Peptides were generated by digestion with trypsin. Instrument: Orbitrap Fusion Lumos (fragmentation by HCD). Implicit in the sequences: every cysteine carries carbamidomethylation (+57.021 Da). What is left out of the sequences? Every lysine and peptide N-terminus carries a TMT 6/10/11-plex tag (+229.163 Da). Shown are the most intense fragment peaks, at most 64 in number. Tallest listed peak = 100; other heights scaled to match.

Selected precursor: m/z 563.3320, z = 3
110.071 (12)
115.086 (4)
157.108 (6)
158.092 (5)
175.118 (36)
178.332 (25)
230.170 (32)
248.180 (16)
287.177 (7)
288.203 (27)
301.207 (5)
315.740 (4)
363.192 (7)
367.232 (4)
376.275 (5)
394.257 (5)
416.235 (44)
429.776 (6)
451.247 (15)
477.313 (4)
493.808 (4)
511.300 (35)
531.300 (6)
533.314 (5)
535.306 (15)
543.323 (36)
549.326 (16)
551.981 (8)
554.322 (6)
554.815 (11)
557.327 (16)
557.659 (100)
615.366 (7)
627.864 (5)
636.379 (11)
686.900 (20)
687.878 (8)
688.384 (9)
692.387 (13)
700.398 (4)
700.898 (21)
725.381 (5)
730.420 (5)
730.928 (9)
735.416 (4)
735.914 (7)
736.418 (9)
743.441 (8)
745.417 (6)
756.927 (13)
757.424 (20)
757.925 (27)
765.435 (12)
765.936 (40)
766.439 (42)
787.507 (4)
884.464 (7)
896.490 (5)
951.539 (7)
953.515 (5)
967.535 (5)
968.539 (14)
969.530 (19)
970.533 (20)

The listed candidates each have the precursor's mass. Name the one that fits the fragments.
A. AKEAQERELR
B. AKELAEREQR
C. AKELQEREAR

Answer: A, AKEAQERELR.

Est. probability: 0.99
Annotated peaks: 157.108 [y1-18] | 158.092 [y1-17] | 175.118 [y1] | 230.170 [whole tag] | 287.177 [y4(2+)] | 288.203 [y2] | 301.207 [b1] | 394.257 [b3(2+)] | 429.776 [b4(2+)] | 451.247 [y7(2+)] | 493.808 [b5(2+)] | 549.326 [b6-18(2+)] | 557.327 [precursor-18(3+)] | 557.659 [precursor-17(3+)] | 627.864 [b7-17(2+)] | 636.379 [b7(2+)] | 692.387 [b8-17(2+)] | 700.898 [b8(2+)] | 787.507 [b3] | 884.464 [y7-17]